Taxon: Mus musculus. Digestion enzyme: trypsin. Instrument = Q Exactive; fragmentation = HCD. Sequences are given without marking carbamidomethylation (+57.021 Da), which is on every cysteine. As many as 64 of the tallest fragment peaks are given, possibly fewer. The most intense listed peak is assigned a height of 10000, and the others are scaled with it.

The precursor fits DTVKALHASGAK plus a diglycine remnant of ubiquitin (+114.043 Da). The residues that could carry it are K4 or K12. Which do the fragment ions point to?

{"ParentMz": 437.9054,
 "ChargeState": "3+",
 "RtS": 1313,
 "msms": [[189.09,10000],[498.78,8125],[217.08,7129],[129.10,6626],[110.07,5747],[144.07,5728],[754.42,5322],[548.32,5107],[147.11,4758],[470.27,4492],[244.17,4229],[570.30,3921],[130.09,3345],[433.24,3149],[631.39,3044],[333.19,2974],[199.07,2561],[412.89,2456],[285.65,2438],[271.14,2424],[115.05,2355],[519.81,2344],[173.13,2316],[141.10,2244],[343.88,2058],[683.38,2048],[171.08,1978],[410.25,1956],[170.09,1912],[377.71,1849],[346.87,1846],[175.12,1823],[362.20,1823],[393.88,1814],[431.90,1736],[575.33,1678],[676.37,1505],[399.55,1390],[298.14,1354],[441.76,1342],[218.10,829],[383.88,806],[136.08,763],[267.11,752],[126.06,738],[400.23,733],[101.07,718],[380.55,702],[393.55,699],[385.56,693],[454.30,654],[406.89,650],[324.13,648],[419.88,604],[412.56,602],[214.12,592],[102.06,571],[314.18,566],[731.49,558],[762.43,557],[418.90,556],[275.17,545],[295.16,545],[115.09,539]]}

Modified at K4: DTVK[+114.0429]ALHASGAK. The observation of y1 at 147.11, y6 at 570.30 and y8 at 754.42 is consistent with K4 and inconsistent with K12.

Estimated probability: 99%
Fragment matches:
* 110.07 = imm. H
* 129.10 = y1-18
* 130.09 = y1-17
* 147.11 = y1
* 189.09 = a2
* 199.07 = b2-18
* 217.08 = b2
* 275.17 = y3
* 285.65 = y6(2+)
* 298.14 = b3-18
* 314.18 = int K[+114.0429]A
* 333.19 = y7-18(2+)
* 362.20 = y4
* 377.71 = y8(2+)
* 431.90 = precursor-18(3+)
* 433.24 = y5
* 498.78 = y9(2+)
* 548.32 = y10(2+)
* 570.30 = y6
* 683.38 = y7
* 754.42 = y8